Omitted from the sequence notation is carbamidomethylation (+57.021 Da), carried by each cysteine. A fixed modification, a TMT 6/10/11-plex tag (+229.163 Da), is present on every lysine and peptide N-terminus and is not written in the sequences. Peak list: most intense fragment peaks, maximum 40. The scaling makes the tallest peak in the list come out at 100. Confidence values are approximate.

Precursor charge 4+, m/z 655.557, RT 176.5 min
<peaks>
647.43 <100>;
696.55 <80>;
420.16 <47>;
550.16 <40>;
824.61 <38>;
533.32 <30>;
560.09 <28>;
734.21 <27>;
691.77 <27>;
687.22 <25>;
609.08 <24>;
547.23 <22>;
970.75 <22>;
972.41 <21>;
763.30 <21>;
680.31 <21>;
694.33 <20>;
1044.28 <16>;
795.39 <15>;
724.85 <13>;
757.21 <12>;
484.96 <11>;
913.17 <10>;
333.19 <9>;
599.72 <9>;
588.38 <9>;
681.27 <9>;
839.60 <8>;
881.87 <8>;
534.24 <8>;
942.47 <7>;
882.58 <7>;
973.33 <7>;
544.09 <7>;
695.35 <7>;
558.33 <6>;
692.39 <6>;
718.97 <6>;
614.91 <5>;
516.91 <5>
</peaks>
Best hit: AMDFYDPARHDEFDFISGTR
Probability: 99%
Modified residues: only the fixed ones | Molecular formula: C114[13C]4H168N29[15N]O36S | Calculated monoisotopic mass: 2618.2063 Da | Backbone bonds with an ion: 10 of 19 | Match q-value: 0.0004 | Precursor neutral mass: 2618.199 Da | Residues whose order the peaks leave open: A1-D3, P7-E12, G18-R20
Peak identities: 647.43 -> b14+++, 696.55 -> b15+++, 420.16 -> y4, 550.16 -> y14+++, 824.61 -> y14++, 533.32 -> y5, 560.09 -> b12+++, 734.21 -> b16+++, 691.77 -> y17+++, 609.08 -> b13+++, 547.23 -> b3, 970.75 -> b14++, 972.41 -> b6, 763.30 -> b17+++, 680.31 -> y6, 694.33 -> b4, 1044.28 -> b15++, 795.39 -> y7, 913.17 -> b13++, 333.19 -> y3, 588.38 -> y15+++, 681.27 -> y6 isotope, 839.60 -> b12++, 881.87 -> y15++, 534.24 -> y5 isotope, 942.47 -> y8, 973.33 -> b6 isotope, 695.35 -> b4 isotope

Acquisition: Species: Rattus norvegicus. Conditions of this sample: strain: Han Wistar (RjHan:WI); time: 12 weeks on diet; diet: CDAA and CSAA animals mixed in one TMT plex. Proteins were digested with trypsin. Spectra were acquired by CID fragmentation; the instrument was Orbitrap Fusion Lumos. MS2 resolution: low (0.5 m/z tolerance).